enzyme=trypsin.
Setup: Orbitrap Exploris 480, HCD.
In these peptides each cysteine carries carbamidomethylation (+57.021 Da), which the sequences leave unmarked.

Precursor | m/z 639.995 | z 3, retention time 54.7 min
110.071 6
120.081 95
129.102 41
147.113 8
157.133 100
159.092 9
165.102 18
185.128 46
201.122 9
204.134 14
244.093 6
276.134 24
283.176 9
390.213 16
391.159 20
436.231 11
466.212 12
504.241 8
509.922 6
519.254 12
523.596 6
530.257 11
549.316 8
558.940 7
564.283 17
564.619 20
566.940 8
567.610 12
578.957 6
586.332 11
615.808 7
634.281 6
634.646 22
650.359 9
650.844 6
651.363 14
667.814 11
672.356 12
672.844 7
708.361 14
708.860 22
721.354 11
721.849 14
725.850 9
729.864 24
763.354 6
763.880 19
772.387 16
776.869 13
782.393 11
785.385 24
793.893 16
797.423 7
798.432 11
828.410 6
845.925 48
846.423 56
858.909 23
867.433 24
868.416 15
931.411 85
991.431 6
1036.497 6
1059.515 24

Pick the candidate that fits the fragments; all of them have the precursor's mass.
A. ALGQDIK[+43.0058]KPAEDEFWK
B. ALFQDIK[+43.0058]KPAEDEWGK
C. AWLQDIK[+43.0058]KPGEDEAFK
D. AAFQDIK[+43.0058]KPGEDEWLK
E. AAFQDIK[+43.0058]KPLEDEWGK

The peptide is ALFQDIK[+43.0058]KPAEDEWGK (B).

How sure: 0.90
Fragment annotation:
120.08	imm. F
129.10	y1-H2O
147.11	y1
157.13	a2
159.09	imm. W
185.13	b2
204.13	y2
244.09	int. QD
276.13	int. FQ
390.21	y3
391.16	int. FQD
466.21	y8 2+
504.24	int. LFQD
519.25	y4
530.26	y9 2+
615.81	y10 2+
634.28	y5
672.36	y11 2+
721.35	y12-NH3 2+
721.85	y12-NH3 2+ 13C
729.86	y12 2+
785.39	y13-NH3 2+
793.89	y13 2+
858.91	y14-NH3 2+
867.43	y14 2+
931.41	y8
1059.52	y9